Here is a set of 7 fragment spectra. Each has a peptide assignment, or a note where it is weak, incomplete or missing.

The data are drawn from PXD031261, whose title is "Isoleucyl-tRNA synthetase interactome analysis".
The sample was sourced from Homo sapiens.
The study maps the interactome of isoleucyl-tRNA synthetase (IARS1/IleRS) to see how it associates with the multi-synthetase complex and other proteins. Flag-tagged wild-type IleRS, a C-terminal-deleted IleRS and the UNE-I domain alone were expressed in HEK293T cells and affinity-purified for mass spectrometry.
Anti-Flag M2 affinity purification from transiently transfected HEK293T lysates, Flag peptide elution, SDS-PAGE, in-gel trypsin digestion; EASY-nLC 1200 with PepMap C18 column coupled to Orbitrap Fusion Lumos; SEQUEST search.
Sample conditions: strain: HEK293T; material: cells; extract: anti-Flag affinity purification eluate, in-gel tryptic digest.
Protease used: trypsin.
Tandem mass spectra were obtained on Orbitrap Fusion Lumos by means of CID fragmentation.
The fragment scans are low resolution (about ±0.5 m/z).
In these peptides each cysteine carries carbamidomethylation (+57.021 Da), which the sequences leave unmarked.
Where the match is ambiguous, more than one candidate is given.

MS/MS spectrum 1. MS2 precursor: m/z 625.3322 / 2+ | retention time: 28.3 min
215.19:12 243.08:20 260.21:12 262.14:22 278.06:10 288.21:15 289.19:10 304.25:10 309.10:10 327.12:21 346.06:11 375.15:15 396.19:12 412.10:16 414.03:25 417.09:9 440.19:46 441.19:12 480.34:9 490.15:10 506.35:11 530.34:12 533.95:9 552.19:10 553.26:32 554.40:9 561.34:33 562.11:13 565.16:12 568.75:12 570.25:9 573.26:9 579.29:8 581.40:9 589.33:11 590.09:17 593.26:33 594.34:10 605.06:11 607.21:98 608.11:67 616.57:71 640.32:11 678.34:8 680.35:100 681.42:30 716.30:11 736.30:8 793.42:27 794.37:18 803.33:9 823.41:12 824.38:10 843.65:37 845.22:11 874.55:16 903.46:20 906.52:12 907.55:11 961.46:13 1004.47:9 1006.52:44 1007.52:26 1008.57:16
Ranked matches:
#1 QSQLLSSMLSR (99%)
Modified residues: none; Protein match: Ras-associating and dilute domain-containing protein (RADIL, Q96JH8)
Explained peaks: 262.14 (y2); 327.12 (b3-NH3); 375.15 (y3); 440.19 (b4-NH3); 441.19 (b4-NH3 isotope); 506.35 (y4); 553.26 (b5-NH3); 554.40 (b5-NH3 isotope); 561.34 (y10++); 570.25 (b5); 593.26 (y5); 594.34 (y5 isotope); 616.57 (precursor-H2O++); 640.32 (b6-NH3); 680.35 (y6); 681.42 (y6 isotope); 793.42 (y7); 794.37 (y7 isotope); 906.52 (y8)

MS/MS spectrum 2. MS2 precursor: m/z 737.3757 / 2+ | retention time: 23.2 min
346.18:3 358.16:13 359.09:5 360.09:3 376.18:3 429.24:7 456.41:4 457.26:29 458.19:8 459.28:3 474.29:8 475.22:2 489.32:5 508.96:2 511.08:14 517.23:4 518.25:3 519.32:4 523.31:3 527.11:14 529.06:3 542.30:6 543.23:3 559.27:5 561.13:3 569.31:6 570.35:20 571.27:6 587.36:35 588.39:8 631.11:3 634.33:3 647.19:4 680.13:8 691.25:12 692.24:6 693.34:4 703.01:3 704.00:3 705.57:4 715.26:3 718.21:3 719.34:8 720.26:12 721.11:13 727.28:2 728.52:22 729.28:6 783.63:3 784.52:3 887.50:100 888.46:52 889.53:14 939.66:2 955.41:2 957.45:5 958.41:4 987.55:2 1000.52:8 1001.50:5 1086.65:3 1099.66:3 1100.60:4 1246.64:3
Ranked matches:
#1 QVM(ox)VIPVGPTCEK (99%)
Modified residues: oxidation on M3; Protein match: Threonine--tRNA ligase 2, cytoplasmic (TARS3, A2RTX5)
Explained peaks: 346.18 (y6++); 358.16 (b3-NH3); 359.09 (b3-NH3 isotope); 457.26 (b4-NH3); 458.19 (b4-NH3 isotope); 474.29 (b4); 475.22 (b4 isotope); 519.32 (y4-H2O); 559.27 (a5); 569.31 (b5-H2O); 570.35 (b5-NH3); 571.27 (b5-NH3 isotope); 587.36 (b5); 588.39 (b5 isotope); 634.33 (y5); 691.25 (y6); 692.24 (y6 isotope); 728.52 (precursor-H2O++); 887.50 (y8); 888.46 (y8 isotope); 1000.52 (y9); 1001.50 (y9 isotope); 1099.66 (y10); 1246.64 (y11)

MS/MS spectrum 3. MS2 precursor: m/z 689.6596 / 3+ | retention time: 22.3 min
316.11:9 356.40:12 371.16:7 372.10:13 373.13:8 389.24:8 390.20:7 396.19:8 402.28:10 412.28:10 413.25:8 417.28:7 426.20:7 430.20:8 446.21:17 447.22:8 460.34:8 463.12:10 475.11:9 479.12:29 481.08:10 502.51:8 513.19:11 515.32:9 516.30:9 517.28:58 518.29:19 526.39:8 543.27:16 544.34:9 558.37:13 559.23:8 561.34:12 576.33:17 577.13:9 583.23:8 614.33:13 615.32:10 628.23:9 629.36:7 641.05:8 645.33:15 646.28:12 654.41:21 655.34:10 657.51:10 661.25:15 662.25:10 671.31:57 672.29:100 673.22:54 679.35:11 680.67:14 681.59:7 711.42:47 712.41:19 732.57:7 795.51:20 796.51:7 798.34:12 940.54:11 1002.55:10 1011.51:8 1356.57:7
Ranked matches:
#1 GAAPEGDSAALAEESPPAPSSR (90%)
Modified residues: none; Protein match: Ras-associating and dilute domain-containing protein (RADIL, Q96JH8)
Explained peaks: 356.40 (y7++); 426.20 (b5); 446.21 (y4); 517.28 (y5); 518.29 (y5 isotope); 614.33 (y6); 711.42 (y7); 712.41 (y7 isotope); 798.34 (y8); 940.54 (b11); 1011.51 (b12); 1356.57 (b15)

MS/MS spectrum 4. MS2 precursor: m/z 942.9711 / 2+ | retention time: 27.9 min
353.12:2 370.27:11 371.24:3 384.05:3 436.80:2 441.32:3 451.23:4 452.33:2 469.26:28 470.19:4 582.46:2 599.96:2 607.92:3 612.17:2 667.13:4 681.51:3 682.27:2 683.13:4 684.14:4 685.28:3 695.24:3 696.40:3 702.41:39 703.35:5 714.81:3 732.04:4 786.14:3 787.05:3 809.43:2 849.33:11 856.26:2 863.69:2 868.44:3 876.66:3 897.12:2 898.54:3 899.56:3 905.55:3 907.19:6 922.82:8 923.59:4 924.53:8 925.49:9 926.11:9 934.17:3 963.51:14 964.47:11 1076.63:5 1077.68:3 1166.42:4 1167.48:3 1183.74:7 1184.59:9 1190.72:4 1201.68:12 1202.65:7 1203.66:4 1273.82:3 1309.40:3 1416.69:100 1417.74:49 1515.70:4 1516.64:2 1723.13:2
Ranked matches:
#1 LQQVPENINFPAEEEK (90%)
Modified residues: none; Protein match: Isoleucine--tRNA ligase, cytoplasmic (IARS1, P41252)
Explained peaks: 353.12 (b3-NH3); 370.27 (b3); 371.24 (b3 isotope); 441.32 (a4); 451.23 (b4-H2O); 469.26 (b4); 470.19 (b4 isotope); 695.24 (b6); 702.41 (y6); 703.35 (y6 isotope); 809.43 (b7); 849.33 (y7); 905.55 (b8-NH3); 922.82 (b8); 934.17 (precursor-H2O++); 963.51 (y8); 964.47 (y8 isotope); 1076.63 (y9); 1077.68 (y9 isotope); 1183.74 (b10); 1190.72 (y10); 1416.69 (y12); 1417.74 (y12 isotope); 1515.70 (y13); 1516.64 (y13 isotope)

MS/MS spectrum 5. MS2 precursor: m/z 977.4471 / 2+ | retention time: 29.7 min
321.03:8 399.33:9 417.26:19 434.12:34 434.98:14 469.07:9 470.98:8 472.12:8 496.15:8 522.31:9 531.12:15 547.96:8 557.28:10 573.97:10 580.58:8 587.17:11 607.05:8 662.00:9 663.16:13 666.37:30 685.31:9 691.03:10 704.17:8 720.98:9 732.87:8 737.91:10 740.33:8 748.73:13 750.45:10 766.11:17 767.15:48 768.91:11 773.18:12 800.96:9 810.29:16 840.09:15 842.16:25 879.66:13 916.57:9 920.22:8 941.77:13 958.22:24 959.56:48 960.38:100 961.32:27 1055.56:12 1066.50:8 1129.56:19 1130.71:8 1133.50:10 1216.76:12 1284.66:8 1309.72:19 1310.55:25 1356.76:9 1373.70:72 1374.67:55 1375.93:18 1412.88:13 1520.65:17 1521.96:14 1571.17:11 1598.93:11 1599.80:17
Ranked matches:
#1 CCLFPFGLHCTGM(ox)PIK (90%)
Modified residues: oxidation on M13; Protein match: Leucine--tRNA ligase, cytoplasmic (LARS1, Q9P2J5)
Explained peaks: 321.03 (b2); 434.12 (b3); 959.56 (y8); 1129.56 (y10); 1130.71 (y10 isotope); 1373.70 (y12); 1374.67 (y12 isotope); 1520.65 (y13)

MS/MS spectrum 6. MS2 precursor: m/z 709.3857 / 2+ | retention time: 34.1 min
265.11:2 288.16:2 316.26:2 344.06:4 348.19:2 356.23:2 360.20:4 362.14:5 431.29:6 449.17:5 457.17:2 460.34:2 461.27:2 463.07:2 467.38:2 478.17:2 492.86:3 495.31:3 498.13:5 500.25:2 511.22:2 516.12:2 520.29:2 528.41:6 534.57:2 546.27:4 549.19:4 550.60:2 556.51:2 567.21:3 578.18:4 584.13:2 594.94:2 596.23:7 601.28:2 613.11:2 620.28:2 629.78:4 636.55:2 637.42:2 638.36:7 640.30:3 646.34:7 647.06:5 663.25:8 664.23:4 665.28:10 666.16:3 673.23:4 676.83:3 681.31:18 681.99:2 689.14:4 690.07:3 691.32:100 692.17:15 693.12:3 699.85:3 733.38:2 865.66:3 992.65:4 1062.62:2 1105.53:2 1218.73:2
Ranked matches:
#1 AQLIQMSWTALR (90%)
Modified residues: none; Protein match: Ras-associating and dilute domain-containing protein (RADIL, Q96JH8)
Explained peaks: 288.16 (y2); 460.34 (y4); 646.34 (y5); 665.28 (y11-H2O++ or y11-NH3++); 1105.53 (y9)

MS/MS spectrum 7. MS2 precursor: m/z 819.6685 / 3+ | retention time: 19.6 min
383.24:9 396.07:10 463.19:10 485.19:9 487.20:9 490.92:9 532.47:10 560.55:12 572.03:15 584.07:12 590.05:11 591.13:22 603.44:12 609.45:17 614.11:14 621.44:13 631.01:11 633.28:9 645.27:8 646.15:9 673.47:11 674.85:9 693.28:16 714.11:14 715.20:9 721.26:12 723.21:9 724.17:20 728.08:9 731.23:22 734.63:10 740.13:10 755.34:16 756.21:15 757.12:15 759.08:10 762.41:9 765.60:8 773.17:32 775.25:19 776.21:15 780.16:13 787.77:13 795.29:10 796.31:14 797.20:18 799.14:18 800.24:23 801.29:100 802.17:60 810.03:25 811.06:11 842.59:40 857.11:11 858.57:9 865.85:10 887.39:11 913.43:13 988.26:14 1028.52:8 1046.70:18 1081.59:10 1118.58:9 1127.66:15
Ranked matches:
#1 GCFTQHVPPADGTDCGPGMHCR (30%)
#2 other (70%)
Explained peaks: 603.44 (y4); 731.23 (b6); 796.31 (y7-H2O)